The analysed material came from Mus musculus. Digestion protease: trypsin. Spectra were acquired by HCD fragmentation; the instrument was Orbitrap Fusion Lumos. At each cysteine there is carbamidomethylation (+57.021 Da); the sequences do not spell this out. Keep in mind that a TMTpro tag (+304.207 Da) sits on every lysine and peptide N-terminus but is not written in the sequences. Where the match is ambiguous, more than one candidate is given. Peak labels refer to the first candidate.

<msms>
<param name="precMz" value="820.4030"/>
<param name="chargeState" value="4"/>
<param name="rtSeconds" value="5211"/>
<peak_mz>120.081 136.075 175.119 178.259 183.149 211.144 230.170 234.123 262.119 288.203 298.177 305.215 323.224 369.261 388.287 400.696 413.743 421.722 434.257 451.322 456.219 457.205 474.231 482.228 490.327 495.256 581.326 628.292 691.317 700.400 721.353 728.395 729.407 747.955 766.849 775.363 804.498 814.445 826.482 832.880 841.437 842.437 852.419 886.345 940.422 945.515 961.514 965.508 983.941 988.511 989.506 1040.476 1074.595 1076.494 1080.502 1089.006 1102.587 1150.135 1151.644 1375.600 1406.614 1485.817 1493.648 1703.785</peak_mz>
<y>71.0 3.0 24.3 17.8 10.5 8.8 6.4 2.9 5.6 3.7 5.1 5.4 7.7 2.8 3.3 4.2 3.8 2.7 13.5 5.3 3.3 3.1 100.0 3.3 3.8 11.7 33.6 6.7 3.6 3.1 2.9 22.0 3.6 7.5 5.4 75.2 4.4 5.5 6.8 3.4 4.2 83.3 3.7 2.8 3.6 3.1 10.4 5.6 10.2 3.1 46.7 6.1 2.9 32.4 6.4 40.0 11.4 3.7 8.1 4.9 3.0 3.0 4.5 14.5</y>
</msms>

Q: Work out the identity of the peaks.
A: imm(F) = 120.081, y1 = 175.119, int LP-CO = 183.149, int LP = 211.144, int FN-CO = 234.123, int FN = 262.119, int PLS = 298.177, intact tag = 305.215, b1 = 434.257, y4-H2O = 456.219, y4-NH3 = 457.205, y4 = 474.231, b2 = 581.326, int PLSSQD = 628.292, y11²⁺ = 691.317, a3 = 700.400, b3 = 728.395, y13-NH3²⁺ = 766.849, y13²⁺ = 775.363, a4 = 814.445, y14²⁺ = 832.880, b4 = 842.437, y7 = 886.345, y16²⁺ = 940.422, a5 = 961.514, y17²⁺ = 983.941, b5 = 989.506, y18²⁺ = 1040.476, a6 = 1074.595, y19-NH3²⁺ = 1080.502, y19²⁺ = 1089.006, b6 = 1102.587

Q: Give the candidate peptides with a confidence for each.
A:
1) EFFNFLPLSSQDPAPIRECHDPSDR - very high

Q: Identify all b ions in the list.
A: b1, b2, b3, b4, b5 and b6.

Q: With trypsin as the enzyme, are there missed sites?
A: After R17; 1 in total.